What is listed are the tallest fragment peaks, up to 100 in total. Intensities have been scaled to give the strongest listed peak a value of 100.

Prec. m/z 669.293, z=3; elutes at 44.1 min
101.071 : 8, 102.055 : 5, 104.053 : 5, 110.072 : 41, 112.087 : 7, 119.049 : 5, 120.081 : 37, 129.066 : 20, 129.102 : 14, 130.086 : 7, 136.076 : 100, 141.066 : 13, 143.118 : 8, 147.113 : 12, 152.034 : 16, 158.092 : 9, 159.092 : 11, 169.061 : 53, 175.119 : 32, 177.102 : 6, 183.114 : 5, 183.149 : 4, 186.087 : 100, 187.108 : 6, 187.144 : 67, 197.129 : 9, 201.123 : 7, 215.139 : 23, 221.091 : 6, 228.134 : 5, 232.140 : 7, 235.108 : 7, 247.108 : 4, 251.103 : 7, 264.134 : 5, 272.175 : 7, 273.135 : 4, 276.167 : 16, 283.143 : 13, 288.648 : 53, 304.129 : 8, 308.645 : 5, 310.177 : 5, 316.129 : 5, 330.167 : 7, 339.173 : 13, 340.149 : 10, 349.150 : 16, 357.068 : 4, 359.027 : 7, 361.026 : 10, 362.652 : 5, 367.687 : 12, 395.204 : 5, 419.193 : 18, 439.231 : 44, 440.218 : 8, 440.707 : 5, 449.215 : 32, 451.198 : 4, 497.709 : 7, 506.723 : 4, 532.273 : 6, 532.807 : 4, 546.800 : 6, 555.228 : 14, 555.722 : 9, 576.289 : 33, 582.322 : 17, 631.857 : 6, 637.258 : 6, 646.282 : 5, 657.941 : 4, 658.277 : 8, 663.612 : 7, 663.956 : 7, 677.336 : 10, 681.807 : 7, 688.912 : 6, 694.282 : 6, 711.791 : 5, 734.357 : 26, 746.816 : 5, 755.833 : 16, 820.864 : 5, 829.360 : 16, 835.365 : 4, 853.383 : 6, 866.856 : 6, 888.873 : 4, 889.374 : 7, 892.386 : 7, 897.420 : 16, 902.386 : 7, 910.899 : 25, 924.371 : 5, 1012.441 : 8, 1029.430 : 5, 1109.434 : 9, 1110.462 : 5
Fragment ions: 101.07 immonium Q, 110.07 immonium H, 112.09 immonium R-NH3, 120.08 immonium F, 136.08 immonium Y, 158.09 a2, 169.06 b2-NH3, 175.12 y1, 186.09 b2, 221.09 YG internal, 235.11 FS internal, 276.17 y2, 288.65 y4 2+, 330.17 y5-H2O 2+, 339.17 y5 2+, 349.15 b3, 367.69 y6 2+, 439.23 y3, 449.22 y7 2+, 506.72 y8 2+, 576.29 y4, 677.34 y5, 734.36 y6, 755.83 y12 2+, 829.36 y13 2+, 897.42 y7, 902.39 y14-NH3 2+, 910.90 y14 2+, 1012.44 y8
Putative peptide: GQYFSFLEDYGTHYTR, carrying a sodium ion in place of a proton (+21.982 Da) at an undetermined site
Conf.: 0.90
Protein's organism: Salmo salar
Precursor neutral mass: 2004.857 Da

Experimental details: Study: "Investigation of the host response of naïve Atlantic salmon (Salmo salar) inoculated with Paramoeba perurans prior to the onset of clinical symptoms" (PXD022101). Sample species: Salmo salar. The sample: material: blood serum. The proteins underwent trypsin digestion. The mass spectrometer used was Q Exactive, with HCD as the fragmentation method.